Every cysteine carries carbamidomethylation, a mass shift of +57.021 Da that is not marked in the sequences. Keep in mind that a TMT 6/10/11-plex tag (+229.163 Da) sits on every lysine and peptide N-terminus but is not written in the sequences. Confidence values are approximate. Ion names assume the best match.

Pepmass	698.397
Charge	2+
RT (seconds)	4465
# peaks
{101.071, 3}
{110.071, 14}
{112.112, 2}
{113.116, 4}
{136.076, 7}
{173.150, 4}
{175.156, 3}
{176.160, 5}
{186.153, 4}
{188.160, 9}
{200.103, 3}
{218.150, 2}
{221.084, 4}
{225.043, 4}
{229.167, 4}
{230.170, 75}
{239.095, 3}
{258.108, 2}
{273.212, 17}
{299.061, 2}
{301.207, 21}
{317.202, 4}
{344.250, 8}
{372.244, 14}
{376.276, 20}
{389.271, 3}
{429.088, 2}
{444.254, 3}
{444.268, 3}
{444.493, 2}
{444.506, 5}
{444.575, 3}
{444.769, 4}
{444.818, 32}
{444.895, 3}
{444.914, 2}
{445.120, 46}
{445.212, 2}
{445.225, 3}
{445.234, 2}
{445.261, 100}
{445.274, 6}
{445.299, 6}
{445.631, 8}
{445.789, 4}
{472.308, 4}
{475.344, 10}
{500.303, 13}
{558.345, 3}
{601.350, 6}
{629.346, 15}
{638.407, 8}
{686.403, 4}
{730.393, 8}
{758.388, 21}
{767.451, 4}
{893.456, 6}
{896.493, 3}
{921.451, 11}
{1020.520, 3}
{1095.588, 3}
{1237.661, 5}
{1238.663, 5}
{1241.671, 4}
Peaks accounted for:
ion	m/z
immonium Q	101.071
immonium Y	136.076
intact tag	230.170
a(1)	273.212
b(1)	301.207
a(2)	344.250
b(2)	372.244
y(1)	376.276
a(3)	472.308
y(2)	475.344
b(3)	500.303
a(4)	601.350
b(4)	629.346
y(3)	638.407
a(5)	730.393
b(5)	758.388
y(4)	767.451
a(6)	893.456
y(5)	896.493
b(6)	921.451
b(7)	1020.520
y(7)	1095.588
Interpretation: AAQEEYVK
Estimated probability: 99%
Other possibilities: n/a
Molecular formula: C57[13C]8H104N12[15N]2O19; Protein: Fructose-bisphosphate aldolase A (ALDOA, P04075); Order taken from the database: none

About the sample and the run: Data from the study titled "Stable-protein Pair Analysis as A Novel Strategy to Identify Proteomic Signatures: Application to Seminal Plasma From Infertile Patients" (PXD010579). Source species: Homo sapiens. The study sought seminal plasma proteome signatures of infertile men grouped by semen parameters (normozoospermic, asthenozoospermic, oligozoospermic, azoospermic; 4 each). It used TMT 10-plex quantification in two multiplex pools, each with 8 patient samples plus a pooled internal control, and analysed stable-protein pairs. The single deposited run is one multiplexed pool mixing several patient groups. Recorded for this sample: material: seminal plasma. The proteins had been digested by trypsin. Fragmentation: HCD; instrument: LTQ Orbitrap Velos.